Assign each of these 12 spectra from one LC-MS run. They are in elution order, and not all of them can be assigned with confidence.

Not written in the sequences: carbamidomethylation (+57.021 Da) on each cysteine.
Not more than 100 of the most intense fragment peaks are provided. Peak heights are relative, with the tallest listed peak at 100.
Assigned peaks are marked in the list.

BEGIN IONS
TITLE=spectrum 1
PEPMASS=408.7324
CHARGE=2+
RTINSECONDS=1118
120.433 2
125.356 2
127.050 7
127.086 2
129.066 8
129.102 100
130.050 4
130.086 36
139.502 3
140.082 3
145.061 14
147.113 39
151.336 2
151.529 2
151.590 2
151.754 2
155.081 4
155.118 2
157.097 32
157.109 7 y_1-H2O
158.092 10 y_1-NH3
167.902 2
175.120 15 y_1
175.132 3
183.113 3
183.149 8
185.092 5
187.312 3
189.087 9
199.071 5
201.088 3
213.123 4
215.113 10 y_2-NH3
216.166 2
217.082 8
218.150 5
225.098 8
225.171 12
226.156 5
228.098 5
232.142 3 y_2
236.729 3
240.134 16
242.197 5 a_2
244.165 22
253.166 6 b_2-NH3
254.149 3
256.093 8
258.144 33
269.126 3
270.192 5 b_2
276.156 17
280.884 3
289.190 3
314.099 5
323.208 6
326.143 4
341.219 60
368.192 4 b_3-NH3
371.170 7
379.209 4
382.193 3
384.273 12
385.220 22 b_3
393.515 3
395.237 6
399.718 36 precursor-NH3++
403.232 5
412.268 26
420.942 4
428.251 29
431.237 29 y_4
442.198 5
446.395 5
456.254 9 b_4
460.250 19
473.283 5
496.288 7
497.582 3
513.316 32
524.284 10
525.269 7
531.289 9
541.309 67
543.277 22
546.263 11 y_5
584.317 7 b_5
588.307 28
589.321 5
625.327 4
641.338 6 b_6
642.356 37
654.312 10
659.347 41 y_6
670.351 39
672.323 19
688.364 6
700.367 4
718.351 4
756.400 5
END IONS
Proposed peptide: RLDAQGR isolated at M+1
Reliability: fairly high, 90%
Close rivals: nothing close
Mods: none | From protein: Transmembrane protein 184B (TMEM184B, Q9Y519) | Residues whose order the peaks leave open: none

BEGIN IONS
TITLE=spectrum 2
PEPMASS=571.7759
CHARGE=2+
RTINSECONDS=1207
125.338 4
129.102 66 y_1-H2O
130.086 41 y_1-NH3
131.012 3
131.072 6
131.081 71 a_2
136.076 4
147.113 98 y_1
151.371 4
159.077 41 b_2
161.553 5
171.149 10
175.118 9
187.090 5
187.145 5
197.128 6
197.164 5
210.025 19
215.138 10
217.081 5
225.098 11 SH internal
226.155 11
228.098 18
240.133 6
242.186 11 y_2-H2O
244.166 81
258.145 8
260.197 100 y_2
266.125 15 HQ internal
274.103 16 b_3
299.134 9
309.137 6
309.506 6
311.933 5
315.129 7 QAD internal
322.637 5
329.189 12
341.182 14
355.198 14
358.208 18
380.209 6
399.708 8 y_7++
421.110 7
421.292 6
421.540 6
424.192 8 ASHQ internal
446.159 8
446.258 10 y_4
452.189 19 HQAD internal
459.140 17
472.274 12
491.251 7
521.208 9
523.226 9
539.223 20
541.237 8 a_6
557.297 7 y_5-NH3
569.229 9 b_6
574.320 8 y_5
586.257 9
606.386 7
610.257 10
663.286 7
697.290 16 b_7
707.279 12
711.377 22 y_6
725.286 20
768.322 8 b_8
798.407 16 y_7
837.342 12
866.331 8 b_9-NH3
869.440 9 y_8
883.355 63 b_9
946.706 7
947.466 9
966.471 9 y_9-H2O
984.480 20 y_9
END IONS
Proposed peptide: SAS[Formyl]ASHQADIK
Reliability: fairly high, 90%
Close rivals: nothing close
Mods: formylation on S3 | Mass error: +0.8 ppm | From protein: Delta(14)-sterol reductase LBR (LBR, Q14739) | Residues whose order the peaks leave open: S1-A2

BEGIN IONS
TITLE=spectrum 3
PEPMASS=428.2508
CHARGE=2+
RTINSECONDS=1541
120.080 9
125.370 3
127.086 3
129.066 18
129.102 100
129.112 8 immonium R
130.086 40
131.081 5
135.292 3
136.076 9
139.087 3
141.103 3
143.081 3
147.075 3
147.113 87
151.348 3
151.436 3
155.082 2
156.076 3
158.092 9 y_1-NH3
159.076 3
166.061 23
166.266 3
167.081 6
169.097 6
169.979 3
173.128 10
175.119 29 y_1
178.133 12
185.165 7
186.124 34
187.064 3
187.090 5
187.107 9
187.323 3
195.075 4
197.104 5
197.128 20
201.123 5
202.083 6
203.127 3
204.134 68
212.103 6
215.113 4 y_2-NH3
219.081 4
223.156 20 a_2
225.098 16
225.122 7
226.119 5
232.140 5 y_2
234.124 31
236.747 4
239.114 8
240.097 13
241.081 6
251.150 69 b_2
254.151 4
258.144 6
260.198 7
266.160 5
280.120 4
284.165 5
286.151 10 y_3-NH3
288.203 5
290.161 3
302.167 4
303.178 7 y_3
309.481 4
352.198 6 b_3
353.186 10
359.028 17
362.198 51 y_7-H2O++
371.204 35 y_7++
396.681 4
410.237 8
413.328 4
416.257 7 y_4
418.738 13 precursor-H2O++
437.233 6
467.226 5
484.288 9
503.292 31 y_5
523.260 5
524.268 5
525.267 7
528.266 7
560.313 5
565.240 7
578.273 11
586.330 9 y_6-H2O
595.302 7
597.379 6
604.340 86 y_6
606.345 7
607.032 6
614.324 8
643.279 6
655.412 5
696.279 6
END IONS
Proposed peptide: LHTSIAGR isolated at M+1
Reliability: fairly high, 90%
Close rivals: nothing close
Mods: none | From protein: 3-hydroxy-3-methylglutaryl-coenzyme A reductase (HMGCR, P04035) | Residues whose order the peaks leave open: none

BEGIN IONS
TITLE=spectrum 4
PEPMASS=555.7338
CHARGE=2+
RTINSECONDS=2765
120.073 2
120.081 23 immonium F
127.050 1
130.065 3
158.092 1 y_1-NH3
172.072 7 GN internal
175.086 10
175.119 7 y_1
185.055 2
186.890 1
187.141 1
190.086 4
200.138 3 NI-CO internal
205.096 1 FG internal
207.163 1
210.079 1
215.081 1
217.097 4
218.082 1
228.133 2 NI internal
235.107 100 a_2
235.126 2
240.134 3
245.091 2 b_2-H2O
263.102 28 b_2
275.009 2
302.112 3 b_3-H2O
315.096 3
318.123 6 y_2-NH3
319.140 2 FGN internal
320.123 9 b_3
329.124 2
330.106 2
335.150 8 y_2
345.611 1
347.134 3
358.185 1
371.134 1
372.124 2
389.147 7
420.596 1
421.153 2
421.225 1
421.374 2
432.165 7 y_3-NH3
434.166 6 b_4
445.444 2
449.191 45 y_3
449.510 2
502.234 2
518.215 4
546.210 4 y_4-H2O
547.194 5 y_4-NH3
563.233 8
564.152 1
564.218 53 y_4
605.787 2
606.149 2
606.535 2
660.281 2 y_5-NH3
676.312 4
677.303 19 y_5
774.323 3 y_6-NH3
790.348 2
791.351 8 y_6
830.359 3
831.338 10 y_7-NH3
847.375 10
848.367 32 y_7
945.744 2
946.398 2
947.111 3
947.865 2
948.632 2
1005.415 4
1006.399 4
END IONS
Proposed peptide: DFGNIN[Deamidated]NCR
Reliability: high, 98%
Close rivals: nothing close
Mods: deamidation on N6 | Mass error: -2.7 ppm | From protein: Solute carrier family 15 member 3 (SLC15A3, Q8IY34) | Residues whose order the peaks leave open: D1-F2

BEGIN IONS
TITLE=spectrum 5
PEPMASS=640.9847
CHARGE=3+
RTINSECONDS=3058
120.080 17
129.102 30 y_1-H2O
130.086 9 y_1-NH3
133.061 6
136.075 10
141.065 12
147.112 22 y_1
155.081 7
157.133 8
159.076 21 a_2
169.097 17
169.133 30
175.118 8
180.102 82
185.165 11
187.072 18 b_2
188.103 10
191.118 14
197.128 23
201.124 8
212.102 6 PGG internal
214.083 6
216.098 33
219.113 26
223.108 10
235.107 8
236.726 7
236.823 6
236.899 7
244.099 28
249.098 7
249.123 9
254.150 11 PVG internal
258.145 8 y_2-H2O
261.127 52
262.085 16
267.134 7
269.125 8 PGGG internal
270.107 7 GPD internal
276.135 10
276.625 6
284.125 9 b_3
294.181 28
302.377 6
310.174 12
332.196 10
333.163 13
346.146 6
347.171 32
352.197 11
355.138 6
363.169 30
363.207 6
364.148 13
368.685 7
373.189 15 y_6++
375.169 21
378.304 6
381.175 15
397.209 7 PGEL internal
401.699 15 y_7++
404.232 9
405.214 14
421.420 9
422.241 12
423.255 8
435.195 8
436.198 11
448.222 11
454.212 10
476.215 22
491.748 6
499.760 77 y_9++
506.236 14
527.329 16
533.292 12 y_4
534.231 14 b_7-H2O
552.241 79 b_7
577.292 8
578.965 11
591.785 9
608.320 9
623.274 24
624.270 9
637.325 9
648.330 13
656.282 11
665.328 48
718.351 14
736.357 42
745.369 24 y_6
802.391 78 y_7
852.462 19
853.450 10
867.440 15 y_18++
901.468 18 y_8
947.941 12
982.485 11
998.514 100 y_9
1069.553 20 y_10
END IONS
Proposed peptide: GEPGGGPGELAPVGPDEKEK isolated at M+1
Reliability: high, 99%
Close rivals: nothing close
Mods: none | From protein: Forkhead box protein G1 (FOXG1, P55316) | Residues whose order the peaks leave open: G1-E2, G4-P7, G8-L10, P15-D16, E17-E19

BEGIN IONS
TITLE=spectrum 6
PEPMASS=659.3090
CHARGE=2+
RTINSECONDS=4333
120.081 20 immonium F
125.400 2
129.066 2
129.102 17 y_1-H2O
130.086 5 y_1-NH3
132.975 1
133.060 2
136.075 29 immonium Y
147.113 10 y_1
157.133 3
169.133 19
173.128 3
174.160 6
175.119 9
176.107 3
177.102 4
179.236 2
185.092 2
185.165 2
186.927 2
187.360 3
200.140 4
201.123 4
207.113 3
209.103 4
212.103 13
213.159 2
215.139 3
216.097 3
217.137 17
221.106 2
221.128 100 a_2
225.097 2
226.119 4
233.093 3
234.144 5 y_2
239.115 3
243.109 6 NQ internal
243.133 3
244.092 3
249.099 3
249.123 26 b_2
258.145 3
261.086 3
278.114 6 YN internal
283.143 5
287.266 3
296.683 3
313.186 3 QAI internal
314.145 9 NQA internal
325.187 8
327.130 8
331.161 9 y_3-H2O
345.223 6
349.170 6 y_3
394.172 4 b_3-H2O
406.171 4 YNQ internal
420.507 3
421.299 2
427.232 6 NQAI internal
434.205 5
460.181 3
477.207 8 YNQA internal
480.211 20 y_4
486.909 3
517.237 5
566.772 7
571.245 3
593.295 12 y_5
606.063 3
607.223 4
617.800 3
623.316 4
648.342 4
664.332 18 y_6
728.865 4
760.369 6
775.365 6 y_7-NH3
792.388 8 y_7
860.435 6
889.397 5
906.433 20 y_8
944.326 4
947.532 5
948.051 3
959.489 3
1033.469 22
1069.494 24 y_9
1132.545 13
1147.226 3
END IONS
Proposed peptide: TFYNQAIMS[Formyl]SK
Reliability: fairly high, 85%
Close rivals: nothing close
Mods: formylation on S9 | Mass error: -2.8 ppm | From protein: Methylcrotonoyl-CoA carboxylase beta chain, mitochondrial (MCCC2, Q9HCC0) | Residues whose order the peaks leave open: T1-F2

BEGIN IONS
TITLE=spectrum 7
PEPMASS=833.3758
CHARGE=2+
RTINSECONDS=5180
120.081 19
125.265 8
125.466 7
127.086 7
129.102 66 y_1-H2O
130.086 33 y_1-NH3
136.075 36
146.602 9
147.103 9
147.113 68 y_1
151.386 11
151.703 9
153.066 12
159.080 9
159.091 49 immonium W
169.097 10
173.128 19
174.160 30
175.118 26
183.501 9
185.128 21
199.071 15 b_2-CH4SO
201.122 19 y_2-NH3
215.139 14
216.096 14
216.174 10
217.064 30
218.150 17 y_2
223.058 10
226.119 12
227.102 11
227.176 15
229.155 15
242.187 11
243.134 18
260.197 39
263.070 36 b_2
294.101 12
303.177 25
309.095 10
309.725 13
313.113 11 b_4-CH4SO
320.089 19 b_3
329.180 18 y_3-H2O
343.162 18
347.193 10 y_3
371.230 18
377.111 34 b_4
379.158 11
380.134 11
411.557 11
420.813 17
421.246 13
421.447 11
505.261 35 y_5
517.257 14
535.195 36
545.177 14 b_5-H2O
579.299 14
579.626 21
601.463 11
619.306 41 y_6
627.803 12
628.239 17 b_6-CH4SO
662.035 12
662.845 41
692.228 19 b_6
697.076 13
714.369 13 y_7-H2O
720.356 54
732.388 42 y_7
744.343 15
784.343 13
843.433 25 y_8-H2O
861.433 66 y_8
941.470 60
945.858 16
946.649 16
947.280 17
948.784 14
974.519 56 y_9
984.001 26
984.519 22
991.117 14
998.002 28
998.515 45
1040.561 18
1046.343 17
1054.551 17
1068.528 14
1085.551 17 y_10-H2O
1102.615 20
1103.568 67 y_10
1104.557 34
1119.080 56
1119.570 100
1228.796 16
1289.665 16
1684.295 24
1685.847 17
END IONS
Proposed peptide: M[Oxidation]S[Formyl]GGWELELNGTEAK
Reliability: medium, 75%
Close rivals: [Formyl]-M[Oxidation]SGGWELELNGTEAK [very low, 15%]
Positional isomers that this scan does not fully resolve.
From protein: Complement component 1 Q subcomponent-binding protein, mitochondrial (C1QBP, Q07021)

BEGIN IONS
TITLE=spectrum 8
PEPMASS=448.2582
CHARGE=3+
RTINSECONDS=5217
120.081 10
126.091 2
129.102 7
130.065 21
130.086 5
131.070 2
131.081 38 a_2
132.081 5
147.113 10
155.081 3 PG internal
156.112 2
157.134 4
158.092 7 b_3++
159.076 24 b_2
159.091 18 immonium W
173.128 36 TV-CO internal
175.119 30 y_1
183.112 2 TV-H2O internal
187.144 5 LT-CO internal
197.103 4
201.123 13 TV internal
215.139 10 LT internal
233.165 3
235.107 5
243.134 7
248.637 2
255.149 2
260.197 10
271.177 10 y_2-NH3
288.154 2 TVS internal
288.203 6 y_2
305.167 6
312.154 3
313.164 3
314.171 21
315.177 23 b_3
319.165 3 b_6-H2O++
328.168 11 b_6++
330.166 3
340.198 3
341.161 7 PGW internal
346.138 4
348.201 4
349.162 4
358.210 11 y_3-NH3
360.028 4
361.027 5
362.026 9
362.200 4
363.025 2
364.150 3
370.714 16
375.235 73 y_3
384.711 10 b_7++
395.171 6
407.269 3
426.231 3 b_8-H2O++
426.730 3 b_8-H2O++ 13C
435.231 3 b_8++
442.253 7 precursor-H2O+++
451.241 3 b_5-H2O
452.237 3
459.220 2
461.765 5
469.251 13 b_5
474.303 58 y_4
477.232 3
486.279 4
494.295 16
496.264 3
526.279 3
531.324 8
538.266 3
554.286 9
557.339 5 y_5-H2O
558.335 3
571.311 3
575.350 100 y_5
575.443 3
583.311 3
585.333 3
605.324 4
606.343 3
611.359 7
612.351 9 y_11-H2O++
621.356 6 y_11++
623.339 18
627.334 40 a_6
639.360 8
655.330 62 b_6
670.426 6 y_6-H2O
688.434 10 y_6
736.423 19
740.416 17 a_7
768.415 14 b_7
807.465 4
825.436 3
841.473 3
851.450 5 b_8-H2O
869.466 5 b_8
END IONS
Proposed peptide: TGRPGWLTVSLR
Reliability: high, 99%
Close rivals: nothing close
Mods: none | Mass error: +0.8 ppm | From protein: Delta(24)-sterol reductase (DHCR24, Q15392) | Residues whose order the peaks leave open: P4-G5

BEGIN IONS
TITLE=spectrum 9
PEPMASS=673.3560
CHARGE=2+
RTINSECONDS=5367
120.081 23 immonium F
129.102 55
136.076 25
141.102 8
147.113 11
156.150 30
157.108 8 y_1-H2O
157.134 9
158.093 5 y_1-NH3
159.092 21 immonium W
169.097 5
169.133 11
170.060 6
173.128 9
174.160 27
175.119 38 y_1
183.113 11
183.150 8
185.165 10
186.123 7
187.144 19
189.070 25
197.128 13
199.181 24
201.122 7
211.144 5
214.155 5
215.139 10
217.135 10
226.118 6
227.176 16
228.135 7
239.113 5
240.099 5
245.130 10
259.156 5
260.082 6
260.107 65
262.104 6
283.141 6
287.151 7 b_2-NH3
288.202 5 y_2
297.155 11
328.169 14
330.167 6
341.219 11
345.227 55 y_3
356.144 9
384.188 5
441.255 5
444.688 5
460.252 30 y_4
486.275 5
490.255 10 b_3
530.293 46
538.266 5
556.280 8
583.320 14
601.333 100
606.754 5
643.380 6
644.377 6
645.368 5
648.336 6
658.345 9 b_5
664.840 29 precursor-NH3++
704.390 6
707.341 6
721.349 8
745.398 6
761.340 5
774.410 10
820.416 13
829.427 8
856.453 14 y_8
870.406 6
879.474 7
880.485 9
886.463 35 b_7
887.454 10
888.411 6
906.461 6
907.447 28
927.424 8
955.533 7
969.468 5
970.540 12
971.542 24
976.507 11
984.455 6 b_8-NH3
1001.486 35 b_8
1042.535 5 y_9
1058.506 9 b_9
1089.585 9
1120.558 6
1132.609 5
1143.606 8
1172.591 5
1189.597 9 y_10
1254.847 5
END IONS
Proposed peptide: RFWPAIDDGLR
Reliability: high, 99%
Close rivals: nothing close
Mods: none | Mass error: +2.7 ppm | From protein: 5'-3' exonuclease PLD3 (PLD3, Q8IV08) | Residues whose order the peaks leave open: P4-A5, I6-D7

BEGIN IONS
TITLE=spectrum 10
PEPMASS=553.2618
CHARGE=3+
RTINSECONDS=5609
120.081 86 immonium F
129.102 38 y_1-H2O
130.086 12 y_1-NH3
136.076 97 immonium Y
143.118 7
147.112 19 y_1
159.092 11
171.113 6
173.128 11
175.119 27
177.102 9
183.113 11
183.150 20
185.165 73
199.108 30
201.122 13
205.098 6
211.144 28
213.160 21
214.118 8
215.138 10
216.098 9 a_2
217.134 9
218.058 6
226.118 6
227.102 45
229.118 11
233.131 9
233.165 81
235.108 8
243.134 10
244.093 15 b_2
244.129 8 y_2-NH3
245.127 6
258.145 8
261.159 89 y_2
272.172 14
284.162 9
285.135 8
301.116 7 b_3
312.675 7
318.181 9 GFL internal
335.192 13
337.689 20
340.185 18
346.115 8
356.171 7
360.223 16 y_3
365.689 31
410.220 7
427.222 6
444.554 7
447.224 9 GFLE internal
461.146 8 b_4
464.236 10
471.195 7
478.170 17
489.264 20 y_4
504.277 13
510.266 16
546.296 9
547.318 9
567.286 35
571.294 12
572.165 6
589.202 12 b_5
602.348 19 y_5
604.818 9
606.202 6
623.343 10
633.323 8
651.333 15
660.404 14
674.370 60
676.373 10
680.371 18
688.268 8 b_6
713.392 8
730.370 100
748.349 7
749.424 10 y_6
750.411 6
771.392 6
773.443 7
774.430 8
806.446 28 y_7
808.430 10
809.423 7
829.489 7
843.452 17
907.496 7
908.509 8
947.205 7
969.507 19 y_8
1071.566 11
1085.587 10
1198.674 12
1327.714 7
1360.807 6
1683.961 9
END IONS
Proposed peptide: NEGCQVYGFLEVNK isolated at M+1
Reliability: high, 99%
Close rivals: nothing close
Mods: only the fixed ones | From protein: Endoplasmic reticulum-Golgi intermediate compartment protein 3 (ERGIC3, Q9Y282) | Residues whose order the peaks leave open: N1-E2

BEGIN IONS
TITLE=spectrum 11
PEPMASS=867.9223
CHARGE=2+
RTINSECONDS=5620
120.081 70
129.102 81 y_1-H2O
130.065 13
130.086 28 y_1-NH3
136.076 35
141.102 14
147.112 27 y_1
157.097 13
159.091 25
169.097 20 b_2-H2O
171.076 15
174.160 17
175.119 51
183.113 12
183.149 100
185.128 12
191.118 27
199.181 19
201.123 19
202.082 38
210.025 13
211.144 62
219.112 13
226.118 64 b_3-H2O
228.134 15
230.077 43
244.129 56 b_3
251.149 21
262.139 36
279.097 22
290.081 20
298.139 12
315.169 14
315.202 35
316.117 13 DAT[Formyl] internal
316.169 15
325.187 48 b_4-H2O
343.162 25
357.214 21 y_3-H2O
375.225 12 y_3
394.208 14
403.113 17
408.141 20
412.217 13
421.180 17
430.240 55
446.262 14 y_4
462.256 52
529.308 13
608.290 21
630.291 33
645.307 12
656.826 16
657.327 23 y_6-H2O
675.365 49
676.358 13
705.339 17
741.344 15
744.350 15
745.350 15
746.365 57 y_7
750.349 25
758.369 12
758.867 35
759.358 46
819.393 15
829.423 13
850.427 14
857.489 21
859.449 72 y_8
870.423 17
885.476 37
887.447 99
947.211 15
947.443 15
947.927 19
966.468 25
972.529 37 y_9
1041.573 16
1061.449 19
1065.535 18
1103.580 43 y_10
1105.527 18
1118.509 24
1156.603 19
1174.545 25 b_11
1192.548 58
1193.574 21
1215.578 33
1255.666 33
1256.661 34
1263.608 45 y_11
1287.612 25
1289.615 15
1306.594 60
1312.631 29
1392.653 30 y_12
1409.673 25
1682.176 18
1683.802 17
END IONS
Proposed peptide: VSGVECMIIANDAT[Formyl]VK
Reliability: fairly high, 85%
Close rivals: nothing close
Mods: formylation on T14 | Mass error: -1.6 ppm | From protein: Methylcrotonoyl-CoA carboxylase beta chain, mitochondrial (MCCC2, Q9HCC0) | Residues whose order the peaks leave open: V1-G3, A10-N11, T14-V15

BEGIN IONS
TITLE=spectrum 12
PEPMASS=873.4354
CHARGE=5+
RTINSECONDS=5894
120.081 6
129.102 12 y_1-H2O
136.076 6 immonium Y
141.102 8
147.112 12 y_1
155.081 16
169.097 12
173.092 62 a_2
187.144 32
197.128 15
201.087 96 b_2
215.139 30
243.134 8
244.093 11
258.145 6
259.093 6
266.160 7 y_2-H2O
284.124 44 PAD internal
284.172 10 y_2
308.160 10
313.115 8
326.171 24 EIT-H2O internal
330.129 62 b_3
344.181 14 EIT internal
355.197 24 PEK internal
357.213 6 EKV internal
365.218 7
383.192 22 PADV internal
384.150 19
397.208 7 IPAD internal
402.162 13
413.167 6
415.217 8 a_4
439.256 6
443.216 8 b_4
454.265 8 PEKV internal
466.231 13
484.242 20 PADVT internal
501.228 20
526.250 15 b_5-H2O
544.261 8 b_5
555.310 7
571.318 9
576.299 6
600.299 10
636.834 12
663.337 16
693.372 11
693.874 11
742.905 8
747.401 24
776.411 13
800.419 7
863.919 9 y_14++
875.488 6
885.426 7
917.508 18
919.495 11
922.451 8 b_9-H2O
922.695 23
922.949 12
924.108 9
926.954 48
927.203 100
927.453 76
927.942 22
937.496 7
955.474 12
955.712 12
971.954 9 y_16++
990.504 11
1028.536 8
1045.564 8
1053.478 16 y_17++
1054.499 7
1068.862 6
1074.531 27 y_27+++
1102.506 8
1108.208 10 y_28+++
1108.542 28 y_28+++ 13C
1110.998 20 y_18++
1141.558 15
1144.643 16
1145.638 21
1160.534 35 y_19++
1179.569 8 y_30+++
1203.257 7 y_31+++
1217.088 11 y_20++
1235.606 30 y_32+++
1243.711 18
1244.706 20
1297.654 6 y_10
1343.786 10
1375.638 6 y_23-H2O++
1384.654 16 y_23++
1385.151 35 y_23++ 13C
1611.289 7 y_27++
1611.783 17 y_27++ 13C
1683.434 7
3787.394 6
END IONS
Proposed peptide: AEEITIPADVTPEKVPTHIVDYSEAEQTDEELREEIHK isolated at M+2
Reliability: high, 99%
Close rivals: nothing close
Mods: none | From protein: Mitochondrial Rho GTPase 2 (RHOT2, Q8IXI1) | Residues whose order the peaks leave open: A1-E2, D9-V10, P12-V15, P16-H18, S23-E24, A25-T28, D29-I36

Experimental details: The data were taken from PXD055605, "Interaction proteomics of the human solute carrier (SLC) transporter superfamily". Organism: Homo sapiens. Sample conditions: strain: HEK 293 Jump In T-REx; material: cells; genotype: overexpression of strep-HA-tagged SLC15A3; treatment: doxycycline induction; dose: 1 µg/mL doxycycline; time: 24 h induction; medium: high-glucose DMEM with 10% FBS; extract: StrepTactin affinity purification. Proteins were subjected to digestion with trypsin. Spectra from Q Exactive, fragmentation method HCD.